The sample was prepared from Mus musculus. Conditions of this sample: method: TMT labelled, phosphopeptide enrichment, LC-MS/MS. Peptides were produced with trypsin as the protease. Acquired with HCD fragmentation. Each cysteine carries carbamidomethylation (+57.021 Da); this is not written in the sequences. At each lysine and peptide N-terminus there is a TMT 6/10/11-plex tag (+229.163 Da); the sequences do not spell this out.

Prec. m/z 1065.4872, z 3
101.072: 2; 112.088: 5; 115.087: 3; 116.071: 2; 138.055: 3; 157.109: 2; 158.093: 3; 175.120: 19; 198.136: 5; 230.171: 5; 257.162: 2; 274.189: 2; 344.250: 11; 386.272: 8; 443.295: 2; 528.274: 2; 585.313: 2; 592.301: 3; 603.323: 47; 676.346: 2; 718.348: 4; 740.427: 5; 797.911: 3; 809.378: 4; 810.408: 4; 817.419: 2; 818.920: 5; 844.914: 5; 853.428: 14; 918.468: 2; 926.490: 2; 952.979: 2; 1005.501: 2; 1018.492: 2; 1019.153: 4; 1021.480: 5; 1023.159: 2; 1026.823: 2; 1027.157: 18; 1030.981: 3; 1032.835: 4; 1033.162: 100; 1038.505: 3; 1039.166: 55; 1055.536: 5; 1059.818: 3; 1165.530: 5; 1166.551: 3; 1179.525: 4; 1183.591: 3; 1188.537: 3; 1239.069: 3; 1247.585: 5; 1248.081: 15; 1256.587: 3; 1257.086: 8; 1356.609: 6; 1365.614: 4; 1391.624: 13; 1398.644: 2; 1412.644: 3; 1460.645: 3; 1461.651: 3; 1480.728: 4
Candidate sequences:
1. RGPAEGEEAGPAERS(+79.97)PECSTVDGGSQVR - 0.99
Modified residues: phosphorylation on S15; Formula: C122[13C]4H206N40[15N]O52PS; Calculated monoisotopic mass: 3193.4298 Da; Intensity explained: 43%; Precursor neutral mass: 3193.440 Da; Residues the ladder does not order: P3-E5, G6-E7, A9-G10, P11-A12, P16-E17, G23-Q26
Assignments: imm. Q (101.072) | imm. R-NH3 (112.088) | y1-H2O (157.109) | y1-NH3 (158.093) | y1 (175.120) | cleaved tag (230.171) | y2-NH3 (257.162) | y2 (274.189) | b1 (386.272) | b2 (443.295) | b8++ (528.274) | y6-H2O (585.313) | b10++ (592.301) | y6 (603.323) | b12++ (676.346) | y7 (718.348) | b5 (740.427) | b14-NH3++ (810.408) | y8 (817.419) | b14++ (818.920) | b15-H3PO4++ (853.428) | y9 (918.468) | b7 (926.490) | y10 (1005.501) | y20-H3PO4++ (1021.480) | parent-H3PO4+++ (1032.835) | b8-NH3 (1038.505) | b8 (1055.536) | parent-NH3+++ (1059.818) | y11 (1165.530) | b10 (1183.591) | b22-H3PO4++ (1247.585) | y13 (1391.624) | y14-H3PO4 (1460.645) | y14-H3PO4 isotope (1461.651) | b13 (1480.728)